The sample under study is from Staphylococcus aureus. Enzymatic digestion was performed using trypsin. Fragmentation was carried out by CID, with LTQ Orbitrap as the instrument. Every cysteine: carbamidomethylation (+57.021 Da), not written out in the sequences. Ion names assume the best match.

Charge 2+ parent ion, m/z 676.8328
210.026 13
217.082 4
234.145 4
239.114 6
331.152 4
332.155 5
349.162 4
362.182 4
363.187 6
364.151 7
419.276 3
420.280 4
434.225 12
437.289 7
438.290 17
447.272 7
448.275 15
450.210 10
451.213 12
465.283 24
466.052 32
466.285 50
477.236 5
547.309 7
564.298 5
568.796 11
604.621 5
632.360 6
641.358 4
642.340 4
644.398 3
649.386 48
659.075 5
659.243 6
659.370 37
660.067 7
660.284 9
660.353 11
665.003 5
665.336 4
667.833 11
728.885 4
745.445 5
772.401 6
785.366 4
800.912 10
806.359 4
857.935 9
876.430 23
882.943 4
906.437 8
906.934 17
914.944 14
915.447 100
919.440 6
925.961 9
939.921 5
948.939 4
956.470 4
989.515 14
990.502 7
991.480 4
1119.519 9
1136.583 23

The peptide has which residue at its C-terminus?
Lysine, written K.

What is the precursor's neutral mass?
M = (m/z − 1.00728) × 2 = 1351.651 Da.

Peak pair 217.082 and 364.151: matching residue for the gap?
The distance between the peaks is 147.069, which fits the residue mass of phenylalanine (F), 147.068.

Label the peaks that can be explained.
217.082: b2+; 234.145: y2+; 363.187: y3+; 364.151: b3+; 434.225: y4+; 477.236: b4+; 547.309: y5+; 568.796: y10++; 667.833: p-H2O++; 806.359: b7+; 876.430: y8+; 919.440: b8+; 989.515: y9+; 1119.519: b10+; 1136.583: y10+

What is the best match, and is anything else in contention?
SEFIDDVLAESK
P(correct): 99%

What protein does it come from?
Arginine deiminase (arcA, P63553), residues 85 to 96.

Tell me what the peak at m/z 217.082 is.
m/z 217.082 is b2+: the first 2 residues (SE), charge 1+.

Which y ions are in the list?
y2, y3, y4, y5, y8, y9 and y10.

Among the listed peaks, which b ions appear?
b2, b3, b4, b7, b8 and b10.